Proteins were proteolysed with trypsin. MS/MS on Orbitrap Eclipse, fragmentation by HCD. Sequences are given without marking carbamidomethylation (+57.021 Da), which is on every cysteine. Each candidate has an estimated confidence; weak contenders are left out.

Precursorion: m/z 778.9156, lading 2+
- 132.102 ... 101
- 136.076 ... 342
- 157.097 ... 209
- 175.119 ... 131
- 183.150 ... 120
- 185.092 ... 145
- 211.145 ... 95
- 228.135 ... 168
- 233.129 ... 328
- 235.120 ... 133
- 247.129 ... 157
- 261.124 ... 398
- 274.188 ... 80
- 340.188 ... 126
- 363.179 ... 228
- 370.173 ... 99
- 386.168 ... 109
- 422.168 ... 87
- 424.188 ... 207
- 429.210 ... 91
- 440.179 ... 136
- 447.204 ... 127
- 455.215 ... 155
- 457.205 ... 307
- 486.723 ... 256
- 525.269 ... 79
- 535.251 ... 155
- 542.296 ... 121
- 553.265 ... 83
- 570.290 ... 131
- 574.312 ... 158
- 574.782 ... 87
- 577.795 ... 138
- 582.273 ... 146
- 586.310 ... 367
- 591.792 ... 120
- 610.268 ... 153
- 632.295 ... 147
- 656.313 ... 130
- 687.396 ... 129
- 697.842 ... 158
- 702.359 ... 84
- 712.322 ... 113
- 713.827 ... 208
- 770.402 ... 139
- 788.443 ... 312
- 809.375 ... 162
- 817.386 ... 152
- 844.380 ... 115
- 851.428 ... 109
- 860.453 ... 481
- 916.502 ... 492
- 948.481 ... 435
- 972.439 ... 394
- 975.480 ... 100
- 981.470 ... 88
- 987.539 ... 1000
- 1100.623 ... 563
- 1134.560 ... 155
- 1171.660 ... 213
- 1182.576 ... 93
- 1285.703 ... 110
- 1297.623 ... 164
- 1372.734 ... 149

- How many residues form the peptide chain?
  14 amino acid residues.

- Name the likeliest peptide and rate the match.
  SPSNALAQTLNWVR (confidence 99%)

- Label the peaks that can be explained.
  - y1, 175.12
- y2, 274.19
- y4, 574.31
- y5, 687.40
- y6, 788.44
- y7, 916.50
- y8, 987.54
- y9, 1100.62
- y10, 1171.66
- y11, 1285.70
- y12, 1372.73
- b2, 185.09
- b4, 386.17
- b5, 457.21
- b6, 570.29
- b5-NH3, 440.18
- b6-NH3, 553.27
- a2, 157.10
- a5, 429.21
- a6, 542.30
- parent-NH3^2, 770.40
- internal PSNA, 370.17
Another precursor seems to contribute: YPYWPHQPIEDL/2 at m/z 779.38, with y1 132.10, y2 247.13, b2 261.12, b3 424.19, y5 586.31, b4 610.27, b6 844.38, y7 851.43, y8 948.48, b7 972.44, y9 1134.56, b9 1182.58, y10 1297.62